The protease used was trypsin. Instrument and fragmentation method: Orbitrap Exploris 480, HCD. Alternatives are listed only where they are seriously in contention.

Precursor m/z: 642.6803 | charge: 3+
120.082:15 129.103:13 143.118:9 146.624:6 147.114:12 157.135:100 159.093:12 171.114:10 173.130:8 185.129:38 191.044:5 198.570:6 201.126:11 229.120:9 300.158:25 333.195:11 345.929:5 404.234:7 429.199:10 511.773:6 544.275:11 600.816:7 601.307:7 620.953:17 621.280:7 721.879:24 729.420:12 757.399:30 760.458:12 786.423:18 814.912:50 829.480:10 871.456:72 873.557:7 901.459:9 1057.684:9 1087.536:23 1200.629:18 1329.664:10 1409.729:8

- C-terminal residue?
  Lysine, symbol K.

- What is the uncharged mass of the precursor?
  Multiplying (m/z − 1.00728) by 3 gives a neutral mass of 1925.019 Da.

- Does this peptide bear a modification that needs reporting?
  No modification to report.

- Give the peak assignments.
  157.135: a2
871.456: y14++
814.912: y13++
185.129: b2
757.399: y12++
300.158: LDA internal
721.879: y11++
1087.536: y8
1200.629: y9
786.423: y6
129.103: y1-H2O
147.114: y1
159.093: immonium W
201.126: LD-CO internal
544.275: y8++
333.195: y2
1329.664: y10
429.199: DALE internal
229.120: LD internal
901.459: y7
404.234: y3
600.816: y9++

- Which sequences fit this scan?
  AILDALELWDRPEAWK
Posterior probability: 99%
Not ruled out: none in contention

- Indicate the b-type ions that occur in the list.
  b2.

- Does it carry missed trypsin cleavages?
  There are none.